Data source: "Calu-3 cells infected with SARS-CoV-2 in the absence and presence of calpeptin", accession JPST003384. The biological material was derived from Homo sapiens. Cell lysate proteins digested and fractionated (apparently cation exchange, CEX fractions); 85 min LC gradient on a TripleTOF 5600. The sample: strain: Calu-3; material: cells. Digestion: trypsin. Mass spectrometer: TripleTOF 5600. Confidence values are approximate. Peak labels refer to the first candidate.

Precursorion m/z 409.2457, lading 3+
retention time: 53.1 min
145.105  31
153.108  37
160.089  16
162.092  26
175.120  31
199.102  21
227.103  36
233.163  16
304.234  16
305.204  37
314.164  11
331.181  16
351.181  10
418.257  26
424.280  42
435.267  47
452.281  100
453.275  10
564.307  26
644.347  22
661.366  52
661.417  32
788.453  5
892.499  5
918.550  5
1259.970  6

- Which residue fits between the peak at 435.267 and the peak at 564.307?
  The distance between the peaks is 129.040, which fits the residue mass of glutamate (E), 129.043.

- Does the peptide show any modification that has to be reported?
  Yep: an iTRAQ 8-plex tag on the N-terminus.

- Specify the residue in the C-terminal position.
  R (arginine).

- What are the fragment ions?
  175.12,y1+
435.27,y3+
564.31,y4+
661.37,y5+
331.18,y5++
452.28,b1+
644.35,y5-NH3+
424.28,a1+
227.10,internal PE

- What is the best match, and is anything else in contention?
  (+304.21)-FIPEFIR (99%)

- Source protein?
  Dolichol-phosphate mannosyltransferase subunit 1 (DPM1, O60762), residues 127 to 133.

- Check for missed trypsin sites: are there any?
  No missed sites.

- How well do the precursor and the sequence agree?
  The expected m/z is 409.2464, making the error -1.7 ppm.